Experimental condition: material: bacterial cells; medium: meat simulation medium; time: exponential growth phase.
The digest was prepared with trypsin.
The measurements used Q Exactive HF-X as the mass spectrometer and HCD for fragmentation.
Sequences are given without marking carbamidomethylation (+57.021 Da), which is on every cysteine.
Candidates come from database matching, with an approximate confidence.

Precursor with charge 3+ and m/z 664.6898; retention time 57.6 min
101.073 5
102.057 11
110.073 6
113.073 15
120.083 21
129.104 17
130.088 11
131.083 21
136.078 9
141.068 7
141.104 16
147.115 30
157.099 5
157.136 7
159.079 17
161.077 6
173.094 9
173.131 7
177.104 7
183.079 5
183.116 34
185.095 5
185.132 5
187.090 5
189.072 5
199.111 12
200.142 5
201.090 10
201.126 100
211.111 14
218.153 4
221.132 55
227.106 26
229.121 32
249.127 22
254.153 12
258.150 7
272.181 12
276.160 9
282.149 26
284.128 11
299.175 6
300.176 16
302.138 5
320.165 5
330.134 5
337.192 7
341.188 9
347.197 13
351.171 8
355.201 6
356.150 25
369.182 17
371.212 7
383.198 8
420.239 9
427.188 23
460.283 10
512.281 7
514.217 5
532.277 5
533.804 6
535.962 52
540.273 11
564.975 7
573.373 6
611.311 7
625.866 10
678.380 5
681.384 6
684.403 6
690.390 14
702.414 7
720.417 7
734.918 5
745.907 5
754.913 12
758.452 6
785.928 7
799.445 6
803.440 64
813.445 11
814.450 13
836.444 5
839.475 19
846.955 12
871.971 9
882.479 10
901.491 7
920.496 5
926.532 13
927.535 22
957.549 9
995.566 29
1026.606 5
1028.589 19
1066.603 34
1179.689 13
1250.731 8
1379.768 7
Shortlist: {"EVASPEEALAGVHEILAEK": "near certain"}
Matched intensity: 59%
Cleavages seen: 16 of 18
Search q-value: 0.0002
Precursor neutral mass: 1991.048 Da
Interpreted peaks:
a(1)	102.057
imm. H	110.073
y(1)-H2O	129.104
y(1)-NH3	130.088
AS-CO internal	131.083
AS-H2O internal	141.068
y(1)	147.115
GV internal	157.099
AL-CO internal	157.136
AS internal	159.079
EA-CO internal	173.094
EA-H2O internal	183.079
SP internal	185.095
AL internal	185.132
PE-CO internal	199.111
EA internal	201.090
a(2)	201.126
b(2)-H2O	211.111
PE internal	227.106
b(2)	229.121
y(2)-H2O	258.150
y(2)	276.160
b(3)-H2O	282.149
EEA internal	330.134
y(3)	347.197
VASP internal	355.201
PEE internal	356.150
b(4)-H2O	369.182
y(7)²⁺	420.239
PEEA internal	427.188
y(4)	460.283
y(10)²⁺	533.804
PEEAL internal	540.273
y(16)³⁺	564.975
y(5)	573.373
PEEALA internal	611.311
y(12)²⁺	625.866
y(13)-H2O²⁺	681.384
y(6)-H2O	684.403
y(13)²⁺	690.390
y(6)	702.414
y(14)-H2O²⁺	745.907
y(14)²⁺	754.913
y(15)²⁺	803.440
y(7)	839.475
y(16)²⁺	846.955
y(17)²⁺	882.479
y(9)	995.566
y(10)	1066.603
y(11)	1179.689
y(12)	1250.731
y(13)	1379.768